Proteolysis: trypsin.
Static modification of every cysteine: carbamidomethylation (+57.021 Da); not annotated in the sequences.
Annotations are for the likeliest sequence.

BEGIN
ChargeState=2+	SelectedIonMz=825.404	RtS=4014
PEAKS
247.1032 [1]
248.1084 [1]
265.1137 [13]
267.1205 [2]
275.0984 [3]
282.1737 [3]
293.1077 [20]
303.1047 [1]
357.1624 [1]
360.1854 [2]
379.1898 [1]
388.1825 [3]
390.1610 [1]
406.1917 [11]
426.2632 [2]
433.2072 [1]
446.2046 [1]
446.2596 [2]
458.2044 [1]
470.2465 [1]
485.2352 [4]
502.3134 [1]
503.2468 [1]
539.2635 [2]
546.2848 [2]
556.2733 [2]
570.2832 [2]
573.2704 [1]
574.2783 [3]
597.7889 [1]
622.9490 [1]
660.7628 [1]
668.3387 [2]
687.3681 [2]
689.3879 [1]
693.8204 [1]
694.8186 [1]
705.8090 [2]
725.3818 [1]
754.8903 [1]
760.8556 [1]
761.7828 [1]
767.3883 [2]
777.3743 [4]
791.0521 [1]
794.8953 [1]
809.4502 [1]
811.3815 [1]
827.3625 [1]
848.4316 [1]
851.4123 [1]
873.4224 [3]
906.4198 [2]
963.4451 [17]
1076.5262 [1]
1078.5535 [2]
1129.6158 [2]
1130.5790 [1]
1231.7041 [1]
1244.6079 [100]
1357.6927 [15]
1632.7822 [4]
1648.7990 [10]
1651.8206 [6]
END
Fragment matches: a2 at 265.1137; b2-H2O at 275.0984; b2 at 293.1077; b3-H2O at 388.1825; b3 at 406.1917; b4-H2O at 485.2352; b4 at 503.2468; a5 at 546.2848; b5-H2O at 556.2733; b5 at 574.2783; b6 at 687.3681; y7 at 777.3743; b8 at 873.4224; y8 at 906.4198; y9 at 963.4451; y10 at 1076.5262; y12 at 1244.6079; y13 at 1357.6927
Candidate: EYIPAIGEGIEEAMK, probability 0.99
Modified residues: none; Chemical formula: C73H116N16O25S; Monoisotopic mass: 1648.8018 Da; Intensity explained: 72%; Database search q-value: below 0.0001; Precursor neutral mass: 1648.793 Da